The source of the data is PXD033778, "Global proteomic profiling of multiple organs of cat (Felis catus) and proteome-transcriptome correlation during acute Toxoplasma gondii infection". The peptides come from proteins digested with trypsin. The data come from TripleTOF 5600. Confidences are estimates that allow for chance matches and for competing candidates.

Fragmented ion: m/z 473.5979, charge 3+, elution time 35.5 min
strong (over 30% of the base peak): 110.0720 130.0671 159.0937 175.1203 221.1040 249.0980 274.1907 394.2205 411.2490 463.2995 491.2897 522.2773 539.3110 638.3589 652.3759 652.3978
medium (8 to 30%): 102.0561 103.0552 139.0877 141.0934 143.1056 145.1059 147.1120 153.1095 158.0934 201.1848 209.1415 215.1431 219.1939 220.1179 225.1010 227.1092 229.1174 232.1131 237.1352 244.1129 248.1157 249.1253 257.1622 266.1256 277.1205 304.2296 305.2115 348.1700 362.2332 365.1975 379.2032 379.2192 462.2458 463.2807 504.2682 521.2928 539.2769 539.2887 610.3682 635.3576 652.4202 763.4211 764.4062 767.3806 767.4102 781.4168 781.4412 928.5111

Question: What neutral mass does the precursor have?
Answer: 1417.772 Da, calculated as (m/z − 1.00728) × 3.

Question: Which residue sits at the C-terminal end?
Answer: The residue is arginine (R).

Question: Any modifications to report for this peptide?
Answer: Yes - an iTRAQ 8-plex tag on the N-terminus.

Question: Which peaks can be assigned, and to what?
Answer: 102.0561 -> E immonium, 110.0720 -> H immonium, 158.0934 -> y1-17, 159.0937 -> W immonium, 175.1203 -> y1, 209.1415 -> internal HV-28, 237.1352 -> internal HV, 249.1253 -> internal FE-28, 257.1622 -> y2-17, 266.1256 -> internal QH, 274.1907 -> y2, 277.1205 -> internal FE, 365.1975 -> internal QHV, 394.2205 -> y3-17, 411.2490 -> y3, 463.2995 -> a1, 491.2897 -> b1, 522.2773 -> y4-17, 539.3110 -> y4, 610.3682 -> a2, 638.3589 -> b2, 652.3978 -> y5, 763.4211 -> y6-18, 764.4062 -> y6-17, 767.4102 -> b3, 781.4412 -> y6, 928.5111 -> y7

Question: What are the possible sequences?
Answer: (+304.21)-WFEIQHVR
How sure: 99%

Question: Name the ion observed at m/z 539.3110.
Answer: The identity of the m/z 539.3110 peak is y4: the last 4 residues (QHVR), charge 1+.

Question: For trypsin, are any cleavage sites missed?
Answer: No, none.

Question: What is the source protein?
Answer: Ribonuclease A-domain domain-containing protein (RNASE6, A0ABI7XX67), residues 37 to 44.